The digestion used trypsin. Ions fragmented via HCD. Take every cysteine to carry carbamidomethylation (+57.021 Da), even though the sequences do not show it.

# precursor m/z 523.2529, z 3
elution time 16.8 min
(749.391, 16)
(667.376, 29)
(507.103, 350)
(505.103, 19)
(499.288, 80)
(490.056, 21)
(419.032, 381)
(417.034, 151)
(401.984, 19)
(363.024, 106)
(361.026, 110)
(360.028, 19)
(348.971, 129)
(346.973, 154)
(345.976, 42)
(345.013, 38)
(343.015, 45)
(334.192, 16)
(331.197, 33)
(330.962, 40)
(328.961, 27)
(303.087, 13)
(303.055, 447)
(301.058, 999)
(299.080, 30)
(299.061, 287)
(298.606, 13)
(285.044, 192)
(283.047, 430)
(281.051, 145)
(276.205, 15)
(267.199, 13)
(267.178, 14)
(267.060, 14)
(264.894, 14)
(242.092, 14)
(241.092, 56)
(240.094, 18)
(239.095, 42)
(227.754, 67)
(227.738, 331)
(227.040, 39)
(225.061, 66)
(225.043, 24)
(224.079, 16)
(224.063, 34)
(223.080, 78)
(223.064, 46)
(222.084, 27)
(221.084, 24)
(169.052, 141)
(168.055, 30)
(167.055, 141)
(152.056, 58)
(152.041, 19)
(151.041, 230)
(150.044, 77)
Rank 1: GANNNNTTNPAPAPSK
Confidence in the match: possible
Precursor neutral mass: 1566.737 Da
Peak assignments: 499.288 (y(5)), 331.197 (y(3)), 667.376 (y(7)), 334.192 (y(7)++)